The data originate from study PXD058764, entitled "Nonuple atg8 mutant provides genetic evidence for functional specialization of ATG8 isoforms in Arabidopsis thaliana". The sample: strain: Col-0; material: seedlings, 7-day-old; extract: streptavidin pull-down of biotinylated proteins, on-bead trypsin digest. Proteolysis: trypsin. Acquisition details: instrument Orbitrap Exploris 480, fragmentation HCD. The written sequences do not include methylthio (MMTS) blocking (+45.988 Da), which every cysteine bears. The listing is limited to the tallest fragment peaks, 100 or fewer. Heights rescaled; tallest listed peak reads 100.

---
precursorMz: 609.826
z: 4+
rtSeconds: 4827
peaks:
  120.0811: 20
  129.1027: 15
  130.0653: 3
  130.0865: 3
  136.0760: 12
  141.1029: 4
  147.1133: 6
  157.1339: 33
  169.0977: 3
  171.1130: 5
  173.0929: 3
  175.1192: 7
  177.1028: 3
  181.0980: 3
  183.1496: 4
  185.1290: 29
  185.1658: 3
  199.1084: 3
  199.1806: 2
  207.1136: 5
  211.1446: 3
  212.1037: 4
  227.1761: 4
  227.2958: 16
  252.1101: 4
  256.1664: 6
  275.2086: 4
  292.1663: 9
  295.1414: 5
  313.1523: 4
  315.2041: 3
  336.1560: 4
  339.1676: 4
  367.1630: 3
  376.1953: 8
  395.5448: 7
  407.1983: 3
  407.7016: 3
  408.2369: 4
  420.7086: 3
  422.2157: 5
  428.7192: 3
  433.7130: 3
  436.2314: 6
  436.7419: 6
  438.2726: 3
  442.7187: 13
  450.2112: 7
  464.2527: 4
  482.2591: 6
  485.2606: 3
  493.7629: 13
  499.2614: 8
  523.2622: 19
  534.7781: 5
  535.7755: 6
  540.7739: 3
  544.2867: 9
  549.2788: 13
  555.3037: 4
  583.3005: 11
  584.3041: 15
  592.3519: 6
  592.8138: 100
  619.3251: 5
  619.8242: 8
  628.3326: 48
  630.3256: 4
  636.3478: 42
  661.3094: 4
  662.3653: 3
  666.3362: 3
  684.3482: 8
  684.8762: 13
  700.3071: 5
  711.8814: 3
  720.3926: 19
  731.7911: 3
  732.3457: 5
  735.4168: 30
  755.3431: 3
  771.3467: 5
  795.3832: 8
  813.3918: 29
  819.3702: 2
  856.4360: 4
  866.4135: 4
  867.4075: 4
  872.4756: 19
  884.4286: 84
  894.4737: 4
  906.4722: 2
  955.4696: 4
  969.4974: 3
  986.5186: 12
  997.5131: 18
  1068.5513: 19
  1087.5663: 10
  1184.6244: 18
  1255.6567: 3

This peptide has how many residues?
It has 22 residues.

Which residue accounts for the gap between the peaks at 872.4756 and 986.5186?
Peak-to-peak difference 114.0430; matches asparagine (N), residue mass 114.0429.

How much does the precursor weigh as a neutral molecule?
Result 2435.275 Da; calc: (m/z − 1.00728) × 4.

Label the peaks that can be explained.
120.0811 -> F immonium, 141.1029 -> int. AP-CO, 157.1339 -> a2, 169.0977 -> int. AP, 171.1130 -> int. PT-CO, 175.1192 -> y1, 181.0980 -> int. PT-H2O, 185.1290 -> b2, 199.1084 -> int. PT, 252.1101 -> int. NH, 256.1664 -> int. AIA, 295.1414 -> int. PTN-H2O, 313.1523 -> int. PTN, 376.1953 -> y3, 395.5448 -> y10+++, 407.1983 -> b7++, 408.2369 -> a4, 433.7130 -> b8-H2O++, 436.2314 -> b4, 436.7419 -> y7++, 442.7187 -> b8++, 450.2112 -> int. PTNH, 493.7629 -> y8++, 499.2614 -> b9++, 523.2622 -> y4, 534.7781 -> b10++, 535.7755 -> y9-NH3++, 544.2867 -> y9++, 549.2788 -> int. PTNHV, 555.3037 -> a5, 583.3005 -> b5, 584.3041 -> y10-NH3++, 592.8138 -> y10++, 619.3251 -> y5-NH3, 619.8242 -> y11-NH3++, 628.3326 -> y11++, 636.3478 -> y5, 662.3653 -> int. PTNHVL, 666.3362 -> b6-H2O, 684.3482 -> b6, 684.8762 -> y12++, 711.8814 -> y13-NH3++, 720.3926 -> y13++, 735.4168 -> y6, 795.3832 -> b7-H2O, 813.3918 -> b7, 856.4360 -> a8, 866.4135 -> b8-H2O, 867.4075 -> b8-NH3, 872.4756 -> y7, 884.4286 -> b8, 969.4974 -> y8-NH3, 986.5186 -> y8, 997.5131 -> b9, 1068.5513 -> b10, 1087.5663 -> y9, 1184.6244 -> y10, 1255.6567 -> y11

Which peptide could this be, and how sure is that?
AINHFTEAIALAPTNHVLFSNR
Confidence: 0.99

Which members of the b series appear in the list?
b2, b4, b5, b6, b7, b8, b9 and b10.

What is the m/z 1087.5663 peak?
Peak at m/z 1087.5663, assigned y9: the last 9 residues (TNHVLFSNR), charge 1+.